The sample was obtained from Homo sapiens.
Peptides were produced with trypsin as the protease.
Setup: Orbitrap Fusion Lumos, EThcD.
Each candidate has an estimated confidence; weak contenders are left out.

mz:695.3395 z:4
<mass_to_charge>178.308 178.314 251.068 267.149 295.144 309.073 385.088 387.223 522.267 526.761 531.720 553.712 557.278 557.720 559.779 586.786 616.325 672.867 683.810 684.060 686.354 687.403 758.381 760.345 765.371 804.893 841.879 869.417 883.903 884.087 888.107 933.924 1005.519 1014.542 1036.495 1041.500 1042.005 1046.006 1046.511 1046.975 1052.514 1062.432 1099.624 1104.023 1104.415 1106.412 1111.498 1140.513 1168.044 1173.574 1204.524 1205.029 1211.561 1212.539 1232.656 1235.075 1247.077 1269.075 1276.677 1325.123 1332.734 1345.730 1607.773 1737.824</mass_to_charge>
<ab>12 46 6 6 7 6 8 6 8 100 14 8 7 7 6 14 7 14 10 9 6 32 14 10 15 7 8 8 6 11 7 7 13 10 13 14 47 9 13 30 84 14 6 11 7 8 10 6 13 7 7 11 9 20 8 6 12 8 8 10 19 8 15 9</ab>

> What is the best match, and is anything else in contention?
LLKEGEEPTVYSDEEEPKDESARK
How sure: very high
Other contenders: none

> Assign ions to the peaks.
760.345,y13^2
841.879,y14^2
1212.539,y21^2
522.267,z9^2
586.786,z10^2
933.924,z16^2
1046.975,z18^2
1111.498,z19^2
1204.524,z21^2
687.403,c6
1014.542,c9
1276.677,c11
1607.773,c14
1046.006,c18^2
1168.044,c20^2
1211.561,c21^2
1247.077,c22^2
1325.123,c23^2
1173.574,z10+H
1046.511,c18^2+i
1205.029,z21^2+i

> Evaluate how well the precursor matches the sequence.
The calculated m/z is 695.3384, so the error is +1.6 ppm.

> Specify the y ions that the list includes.
y13, y14 and y21.